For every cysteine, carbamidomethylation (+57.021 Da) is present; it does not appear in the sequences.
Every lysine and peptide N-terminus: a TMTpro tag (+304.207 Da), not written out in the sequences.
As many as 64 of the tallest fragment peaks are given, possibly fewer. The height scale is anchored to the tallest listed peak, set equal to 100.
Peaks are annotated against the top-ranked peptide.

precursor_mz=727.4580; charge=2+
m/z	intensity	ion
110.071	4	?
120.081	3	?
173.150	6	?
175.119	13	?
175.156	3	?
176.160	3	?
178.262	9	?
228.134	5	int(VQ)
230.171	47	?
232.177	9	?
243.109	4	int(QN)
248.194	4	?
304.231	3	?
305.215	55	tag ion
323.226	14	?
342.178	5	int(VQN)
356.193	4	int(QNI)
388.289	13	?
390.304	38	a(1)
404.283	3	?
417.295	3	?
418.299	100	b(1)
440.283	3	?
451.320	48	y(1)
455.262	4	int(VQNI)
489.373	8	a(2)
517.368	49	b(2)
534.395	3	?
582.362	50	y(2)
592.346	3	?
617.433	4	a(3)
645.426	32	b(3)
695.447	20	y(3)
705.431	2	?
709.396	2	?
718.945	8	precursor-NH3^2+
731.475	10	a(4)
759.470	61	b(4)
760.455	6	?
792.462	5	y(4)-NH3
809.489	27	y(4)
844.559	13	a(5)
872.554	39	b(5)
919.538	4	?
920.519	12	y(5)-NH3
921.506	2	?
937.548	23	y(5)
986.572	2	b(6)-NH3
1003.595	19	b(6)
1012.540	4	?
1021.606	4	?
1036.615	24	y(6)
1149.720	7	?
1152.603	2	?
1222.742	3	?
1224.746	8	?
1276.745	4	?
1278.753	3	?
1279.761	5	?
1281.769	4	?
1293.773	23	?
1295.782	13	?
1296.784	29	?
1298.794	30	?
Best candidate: LVQNIMK
Confidence in the match: 99%
Monoisotopic mass: 1452.8984 Da | Precursor error: +2.1 ppm | Protein match: Cysteine desulfurase (Nfs1, Q9Z1J3) | Protein positions: 331-337 | Protein's organism: Mus musculus | Measured neutral mass: 1452.901 Da | Order not fixed by the main ion series: none

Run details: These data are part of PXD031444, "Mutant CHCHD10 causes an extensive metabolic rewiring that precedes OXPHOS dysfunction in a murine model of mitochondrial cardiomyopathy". Sample organism: Mus musculus. Sample conditions: material: heart. enzyme=trypsin. For these measurements the instrument was Orbitrap Fusion Lumos and fragmentation was done by HCD.